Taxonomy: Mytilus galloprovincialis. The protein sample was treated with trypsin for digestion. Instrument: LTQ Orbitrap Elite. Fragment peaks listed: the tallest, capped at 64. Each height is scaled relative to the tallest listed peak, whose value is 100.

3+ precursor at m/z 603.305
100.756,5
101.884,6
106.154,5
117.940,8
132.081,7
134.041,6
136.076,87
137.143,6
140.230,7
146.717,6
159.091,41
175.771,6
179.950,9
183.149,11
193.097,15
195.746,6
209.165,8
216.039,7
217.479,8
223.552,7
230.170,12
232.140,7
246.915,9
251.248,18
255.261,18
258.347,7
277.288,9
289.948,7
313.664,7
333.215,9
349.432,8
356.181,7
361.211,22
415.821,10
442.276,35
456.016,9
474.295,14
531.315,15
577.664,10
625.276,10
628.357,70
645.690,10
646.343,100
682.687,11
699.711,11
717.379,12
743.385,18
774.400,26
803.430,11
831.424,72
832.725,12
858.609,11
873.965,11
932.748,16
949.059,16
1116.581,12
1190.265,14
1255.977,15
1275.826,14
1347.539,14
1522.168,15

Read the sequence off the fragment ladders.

Precursor record: m/z 603.305 | charge 3+ | neutral mass 1806.893 Da.

With water plus a proton (19.018) as the starting point, the y ladder from the C-terminus reads:
y2 232.140: +213.122 = a gap that could be G + R, or N + V
y4 442.276: +210.136 = a gap that could be L/I + P
y5 628.357: +186.081 = W
y6 743.385: +115.028 = D
Subtract the last y ion from the whole peptide (MH+): 1064.52 = a stretch of undetermined residues

Stepping through the b ions from the N-terminus, beginning from a proton (1.007):
b1 361.211: +360.204 = M with the terminal +229.16
b2 474.295: +113.084 = L/I
b3 531.315: +57.020 = G
b4 646.343: +115.028 = D
b5 717.379: +71.036 = A
b6 774.400: +57.021 = G
b7 831.424: +57.024 = G

Across the two ladders, b 831.424 to the complement of y 743.385: 234.10 = a gap that could be A + Y, or F + S, or H + P

The steps fix [TMT6plex]-MLGDAGG[234.10 Da]DW[210.136 Da][213.122 Da], where a mass stands for residues that they leave open. Mass does not tell L from I, so L stands for either.

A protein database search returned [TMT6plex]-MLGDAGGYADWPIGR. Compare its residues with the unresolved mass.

Gap 234.10 -> YA (234.100)
Gap 210.136 -> PI (210.137)
Gap 213.122 -> GR (213.123)
Calculated mass 1806.893 Da; observed 1806.893 Da.

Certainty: 99%
What each peak is: 232.140 (y2), 442.276 (y4), 628.357 (y5), 743.385 (y6), 361.211 (b1), 474.295 (b2), 531.315 (b3), 646.343 (b4), 717.379 (b5), 774.400 (b6), 831.424 (b7), 333.215 (a1), 803.430 (a7), 136.076 (immonium Y), 159.091 (immonium W), 230.170 (whole tag)